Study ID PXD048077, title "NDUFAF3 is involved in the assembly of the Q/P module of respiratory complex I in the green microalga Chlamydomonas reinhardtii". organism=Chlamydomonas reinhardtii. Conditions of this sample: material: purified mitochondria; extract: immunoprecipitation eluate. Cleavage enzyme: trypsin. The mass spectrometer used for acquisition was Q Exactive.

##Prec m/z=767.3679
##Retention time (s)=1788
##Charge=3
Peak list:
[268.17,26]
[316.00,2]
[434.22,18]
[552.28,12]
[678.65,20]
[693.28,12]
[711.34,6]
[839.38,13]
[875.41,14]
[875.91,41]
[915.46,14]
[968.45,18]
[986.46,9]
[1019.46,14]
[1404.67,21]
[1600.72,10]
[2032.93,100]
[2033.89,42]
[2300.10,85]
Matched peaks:
434.22: y3
1404.67: y12
875.41: y16++
968.45: y18++
2032.93: y19
711.34: y20+++
268.17: b3
839.38: b9
2300.10: p
Shortlist:
#1 APVPADSNSGVGEKADEELMQR (confidence 0.90)
PTMs: none
Molecular formula: C94H154N28O37S
Theoretical neutral mass: 2299.0750 Da
Error: +3.0 ppm
Explained intensity: 63%
Cleavages seen: 7 of 21
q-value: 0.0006
Source protein: Uncharacterized protein (CHLRE_02g077200v5, A0A2K3E093)
Stretches of unproven order: A1-P2, A5-D6, S7-S9, V11-L19, M20-R22